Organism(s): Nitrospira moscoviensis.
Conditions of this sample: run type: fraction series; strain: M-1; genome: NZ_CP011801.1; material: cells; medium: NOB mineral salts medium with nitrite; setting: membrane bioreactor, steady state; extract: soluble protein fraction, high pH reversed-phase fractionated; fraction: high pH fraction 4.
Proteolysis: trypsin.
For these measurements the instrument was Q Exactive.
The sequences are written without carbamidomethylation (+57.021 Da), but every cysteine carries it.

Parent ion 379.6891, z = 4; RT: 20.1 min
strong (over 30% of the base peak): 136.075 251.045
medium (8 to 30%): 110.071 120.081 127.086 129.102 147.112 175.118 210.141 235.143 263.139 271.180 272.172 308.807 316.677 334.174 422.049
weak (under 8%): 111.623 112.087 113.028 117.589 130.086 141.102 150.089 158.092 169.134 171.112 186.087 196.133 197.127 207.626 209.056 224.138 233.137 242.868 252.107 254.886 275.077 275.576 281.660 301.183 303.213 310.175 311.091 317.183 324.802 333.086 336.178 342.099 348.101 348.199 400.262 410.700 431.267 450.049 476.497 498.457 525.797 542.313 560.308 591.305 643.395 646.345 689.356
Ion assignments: 175.118: y1, 303.213: y2, 431.267: y3, 560.308: y4, 689.356: y5, 410.700: y6^2, 158.092: y1-NH3, 207.626: y3-NH3^2, 336.178: y5-H2O^2, 197.127: b2-CH4SO, 110.071: H immonium, 112.087: R-NH3 immonium
Possible sequences: {"M[Oxidation]LLHNAMEEQKR": "weak", "MLLHNAM[Oxidation]EEQKR": "weak"}
Protein: Uncharacterized protein (NITMOv2_4613, A0A0K2GJ68) | Organism: Nitrospira moscoviensis | Precursor neutral mass: 1514.727 Da